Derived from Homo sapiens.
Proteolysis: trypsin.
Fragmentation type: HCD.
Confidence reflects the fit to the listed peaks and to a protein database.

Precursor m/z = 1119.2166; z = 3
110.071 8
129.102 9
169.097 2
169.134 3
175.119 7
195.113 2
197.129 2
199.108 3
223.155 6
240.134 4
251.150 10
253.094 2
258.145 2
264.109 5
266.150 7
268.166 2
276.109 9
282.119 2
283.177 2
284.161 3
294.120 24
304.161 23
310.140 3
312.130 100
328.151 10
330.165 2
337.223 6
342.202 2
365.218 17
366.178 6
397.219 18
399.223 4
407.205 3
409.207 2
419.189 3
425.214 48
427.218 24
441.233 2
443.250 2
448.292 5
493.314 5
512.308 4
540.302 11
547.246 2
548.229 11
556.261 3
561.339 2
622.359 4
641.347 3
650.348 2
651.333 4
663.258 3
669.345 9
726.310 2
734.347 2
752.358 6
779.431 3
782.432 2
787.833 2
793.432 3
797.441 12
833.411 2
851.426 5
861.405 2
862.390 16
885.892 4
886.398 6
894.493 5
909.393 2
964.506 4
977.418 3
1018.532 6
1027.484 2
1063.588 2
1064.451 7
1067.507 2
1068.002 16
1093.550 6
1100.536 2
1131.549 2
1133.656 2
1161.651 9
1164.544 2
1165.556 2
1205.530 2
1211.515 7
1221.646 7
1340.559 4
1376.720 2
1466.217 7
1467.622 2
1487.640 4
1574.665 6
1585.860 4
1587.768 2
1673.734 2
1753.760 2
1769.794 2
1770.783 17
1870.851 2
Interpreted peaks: y1 +R (175.119), y2 +E (304.161), y3 +N[Deamidated] (419.189), y4 +E (548.229), y5 +D (663.258), y7 +AK (862.390), y8 +D (977.418), y9 +S (1064.451), y10 +F (1211.515), y11 +E (1340.559), y12 +F (1487.640), y13 +S (1574.665), y13++ (787.833), y14 +V (1673.734), y15 +P (1770.783), y15++ (885.892), y19++ (1068.002), y26++ (1466.217), b3 +SSH (312.130), b4 +L (425.214), b7 +PTE (752.358), b8 +V (851.426), b9 +I (964.506), b10 +E (1093.550), b11 +K (1221.646), b15 (1585.860), b15++ (793.432), y15-NH3 (1753.760), b3-H2O (294.120), b4-H2O (407.205), b7-H2O (734.347), b8-H2O (833.411), a4 (397.219), int PA (169.097), int VP-CO (169.134), int PP (195.113), int VP (197.129), int PT (199.108), int HL-CO (223.155), int EK-H2O (240.134), int HL (251.150), int EK (258.145), int PPA (266.150), int PAV (268.166), int PVS (284.161), int PTE-H2O (310.140), int PTE (328.151), int TEV (330.165), int EVI (342.202), int PPAV (365.218), int PTEV (427.218), int LPTE (441.233), int TEVI (443.250), int PTEVI (540.302), int PPAVPV (561.339), int PTEVIE (669.345), imm H (110.071), y15++ M+1 (886.398)
Rank 1: SSHLPTEVIEKPPAVPVSFEFSDAKDEN[Deamidated]ER - very strong
PTMs: deamidation on N28
Molecular formula: C148H227N37O52
Theoretical neutral mass: 3354.6256 Da
Bonds covered: 21 of 29
Taxon: Homo sapiens
Neutral mass: 3354.628 Da
Order not shown by the fragments: S1-H3, P5-E7, P12-V15, A24-K25